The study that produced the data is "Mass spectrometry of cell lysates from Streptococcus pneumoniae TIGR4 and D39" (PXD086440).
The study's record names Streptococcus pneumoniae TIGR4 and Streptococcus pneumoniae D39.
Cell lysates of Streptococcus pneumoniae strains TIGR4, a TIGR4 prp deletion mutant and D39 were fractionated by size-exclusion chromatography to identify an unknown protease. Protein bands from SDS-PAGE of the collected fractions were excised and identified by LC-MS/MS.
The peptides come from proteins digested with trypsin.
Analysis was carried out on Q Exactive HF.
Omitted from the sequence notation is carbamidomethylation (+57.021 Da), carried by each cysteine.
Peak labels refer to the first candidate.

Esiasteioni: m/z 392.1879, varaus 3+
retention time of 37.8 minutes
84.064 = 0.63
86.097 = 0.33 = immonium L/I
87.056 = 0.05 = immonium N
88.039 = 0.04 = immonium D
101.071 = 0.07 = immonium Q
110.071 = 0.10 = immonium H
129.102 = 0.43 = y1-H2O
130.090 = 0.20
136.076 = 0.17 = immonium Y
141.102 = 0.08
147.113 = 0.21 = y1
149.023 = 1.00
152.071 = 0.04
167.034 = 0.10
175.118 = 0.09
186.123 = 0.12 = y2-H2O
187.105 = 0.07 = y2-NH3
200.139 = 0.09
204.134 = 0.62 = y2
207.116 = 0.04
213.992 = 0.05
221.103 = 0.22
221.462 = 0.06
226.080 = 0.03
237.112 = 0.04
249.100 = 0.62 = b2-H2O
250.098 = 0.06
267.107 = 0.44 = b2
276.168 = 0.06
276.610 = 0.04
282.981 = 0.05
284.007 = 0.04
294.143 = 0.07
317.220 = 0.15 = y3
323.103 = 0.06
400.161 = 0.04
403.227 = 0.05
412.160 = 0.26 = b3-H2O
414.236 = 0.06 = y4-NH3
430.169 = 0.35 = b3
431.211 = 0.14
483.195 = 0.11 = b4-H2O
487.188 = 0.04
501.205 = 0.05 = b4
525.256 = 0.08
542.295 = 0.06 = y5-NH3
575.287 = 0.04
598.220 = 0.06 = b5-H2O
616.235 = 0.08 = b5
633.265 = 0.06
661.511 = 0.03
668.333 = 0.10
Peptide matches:
  EHYADQNIGK	almost certain, 99%
Mods: none | Elemental formula: C50H75N15O18 | Calculated mass: 1173.5415 Da | Matched intensity: 55% | Bonds covered: 7 of 9 | Protein's organism: Streptococcus pneumoniae